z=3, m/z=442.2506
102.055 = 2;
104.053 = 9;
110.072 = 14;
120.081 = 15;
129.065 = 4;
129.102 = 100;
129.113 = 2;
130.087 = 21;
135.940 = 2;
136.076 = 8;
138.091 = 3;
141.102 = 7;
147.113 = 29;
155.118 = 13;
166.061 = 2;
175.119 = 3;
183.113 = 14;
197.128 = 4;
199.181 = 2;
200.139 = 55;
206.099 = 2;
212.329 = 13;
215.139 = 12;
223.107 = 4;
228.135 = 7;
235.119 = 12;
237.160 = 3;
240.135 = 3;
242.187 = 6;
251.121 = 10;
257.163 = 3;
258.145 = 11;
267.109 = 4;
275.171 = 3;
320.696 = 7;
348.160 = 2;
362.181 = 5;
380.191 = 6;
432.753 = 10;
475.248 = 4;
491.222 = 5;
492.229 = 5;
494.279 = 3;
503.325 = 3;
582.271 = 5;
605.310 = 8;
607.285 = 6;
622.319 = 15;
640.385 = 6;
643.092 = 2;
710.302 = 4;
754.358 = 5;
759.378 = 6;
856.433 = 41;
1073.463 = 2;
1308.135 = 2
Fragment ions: y1 +K = 147.113; y2 +Q = 275.171; y2(2+) = 138.091; y4 +AE = 475.248; y5 +F = 622.319; y6 +H = 759.378; y6(2+) = 380.191; y7 +P = 856.433; b2 +NI = 228.135; y1-18 = 129.102; y1-17 = 130.087; y2-18 = 257.163; y2-17 = 258.145; a2 = 200.139; int(PH) = 235.119; int(LK) = 242.187; int(PHFAE) = 582.271; immonium E = 102.055; immonium H = 110.072; immonium F = 120.081
Best candidate: NILKPHFAEQK
Probability correct: 99%
Lower-ranked matches: none
Modifications: none
Molecular formula: C61H97N17O16
Source protein: L-lactate dehydrogenase (ldh, P13714)
Position in protein: 308-318
Species: Bacillus subtilis
Measured neutral mass: 1323.730 Da
Order taken from the database: N1-I2, L3-K4, A8-E9

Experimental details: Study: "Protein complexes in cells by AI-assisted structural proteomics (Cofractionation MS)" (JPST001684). The biological material was derived from Bacillus subtilis subsp. subtilis str. 168. Proteins were cut into peptides with trypsin. MS instrument: Q Exactive.